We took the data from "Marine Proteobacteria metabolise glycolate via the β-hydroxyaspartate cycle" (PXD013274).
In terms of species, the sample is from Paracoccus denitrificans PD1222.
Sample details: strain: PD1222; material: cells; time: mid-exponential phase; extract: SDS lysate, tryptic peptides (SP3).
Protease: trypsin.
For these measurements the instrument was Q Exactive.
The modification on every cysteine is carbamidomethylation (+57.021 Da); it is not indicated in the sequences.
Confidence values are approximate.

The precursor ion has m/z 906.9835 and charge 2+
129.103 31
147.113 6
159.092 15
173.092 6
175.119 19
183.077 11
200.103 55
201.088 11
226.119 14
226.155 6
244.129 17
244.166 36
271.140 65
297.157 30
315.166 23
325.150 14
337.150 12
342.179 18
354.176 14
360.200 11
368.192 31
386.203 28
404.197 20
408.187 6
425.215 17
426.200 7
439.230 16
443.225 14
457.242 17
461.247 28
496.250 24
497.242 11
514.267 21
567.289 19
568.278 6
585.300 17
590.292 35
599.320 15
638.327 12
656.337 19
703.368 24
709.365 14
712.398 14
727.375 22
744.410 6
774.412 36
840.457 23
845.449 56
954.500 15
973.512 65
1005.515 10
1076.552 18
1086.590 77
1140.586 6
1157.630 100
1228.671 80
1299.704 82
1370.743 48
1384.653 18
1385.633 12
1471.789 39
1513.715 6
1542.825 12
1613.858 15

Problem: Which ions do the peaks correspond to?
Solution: 175.119 (y1), 360.200 (y4), 461.247 (y5), 590.292 (y6), 703.368 (y7), 774.412 (y8), 845.449 (y9), 973.512 (y10), 1086.590 (y11), 1157.630 (y12), 1228.671 (y13), 1299.704 (y14), 1370.743 (y15), 1471.789 (y16), 1542.825 (y17), 1613.858 (y18), 200.103 (b2), 271.140 (b3), 342.179 (b4), 443.225 (b5), 514.267 (b6), 585.300 (b7), 656.337 (b8), 727.375 (b9), 840.457 (b10), 183.077 (b2-NH3), 325.150 (b4-NH3), 425.215 (b5-H2O), 426.200 (b5-NH3), 496.250 (b6-H2O), 567.289 (b7-H2O), 568.278 (b7-NH3), 638.327 (b8-H2O), 709.365 (b9-H2O), 173.092 (int(AT)), 226.119 (int(AAT-H2O)), 244.129 (int(AAT)), 315.166 (int(AATA))

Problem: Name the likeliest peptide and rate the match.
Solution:
1) AQAATAAAALQAAIETGGAR	0.99
Another precursor seems to contribute: RAEEILQNWEDEKANFLQVCPK/3 at m/z 906.45, with 147.113 (y1), 244.166 (y2), 404.197 (y3), 599.320 (b5), 712.398 (b6), 744.410 (y6), 954.500 (b8), 1005.515 (y8), 1076.552 (y9), 1140.586 (b9), 1384.653 (b11)